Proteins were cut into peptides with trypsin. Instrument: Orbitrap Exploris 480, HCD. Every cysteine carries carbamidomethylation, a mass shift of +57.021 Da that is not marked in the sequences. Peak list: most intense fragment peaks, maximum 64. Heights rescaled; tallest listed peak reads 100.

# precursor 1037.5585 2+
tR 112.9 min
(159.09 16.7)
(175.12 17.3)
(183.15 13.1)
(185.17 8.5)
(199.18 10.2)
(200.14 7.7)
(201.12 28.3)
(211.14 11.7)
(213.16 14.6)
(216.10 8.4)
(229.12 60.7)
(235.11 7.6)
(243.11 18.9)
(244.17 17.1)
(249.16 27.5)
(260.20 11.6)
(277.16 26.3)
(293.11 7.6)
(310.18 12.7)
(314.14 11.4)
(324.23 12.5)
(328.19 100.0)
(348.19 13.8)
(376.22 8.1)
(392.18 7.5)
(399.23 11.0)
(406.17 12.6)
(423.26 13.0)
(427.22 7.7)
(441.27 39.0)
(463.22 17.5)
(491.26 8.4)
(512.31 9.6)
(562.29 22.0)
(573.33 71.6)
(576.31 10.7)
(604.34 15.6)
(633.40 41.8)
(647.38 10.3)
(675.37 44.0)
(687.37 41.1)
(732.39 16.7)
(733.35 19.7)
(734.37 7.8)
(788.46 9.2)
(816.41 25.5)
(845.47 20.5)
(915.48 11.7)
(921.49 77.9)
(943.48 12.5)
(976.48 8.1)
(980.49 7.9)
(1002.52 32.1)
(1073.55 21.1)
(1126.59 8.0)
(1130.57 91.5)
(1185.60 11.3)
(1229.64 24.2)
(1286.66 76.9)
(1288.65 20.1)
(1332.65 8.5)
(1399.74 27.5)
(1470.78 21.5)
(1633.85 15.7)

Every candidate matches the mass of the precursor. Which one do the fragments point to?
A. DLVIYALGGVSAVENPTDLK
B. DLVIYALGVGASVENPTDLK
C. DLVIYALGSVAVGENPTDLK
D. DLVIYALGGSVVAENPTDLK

Option: B; peptide: DLVIYALGVGASVENPTDLK. Matches among the b and y ions: 18 for A, 20 for B, 16 for C and 16 for D.

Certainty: 99%
Assigned peaks: 185.17 = internal LV-CO | 201.12 = a2 | 213.16 = internal LV | 216.10 = internal GAS | 229.12 = b2 | 235.11 = internal YA | 249.16 = internal IY-CO | 260.20 = y2 | 277.16 = internal IY | 310.18 = b3-H2O | 314.14 = internal PTD | 328.19 = b3 | 348.19 = internal IYA | 376.22 = internal VIY | 423.26 = b4-H2O | 427.22 = internal PTDL | 441.27 = b4 | 573.33 = y5 | 604.34 = b5 | 647.38 = a6 | 675.37 = b6 | 687.37 = y6 | 788.46 = b7 | 816.41 = y7 | 845.47 = b8 | 915.48 = y8 | 1002.52 = y9 | 1073.55 = y10 | 1130.57 = y11 | 1229.64 = y12 | 1286.66 = y13 | 1399.74 = y14 | 1470.78 = y15 | 1633.85 = y16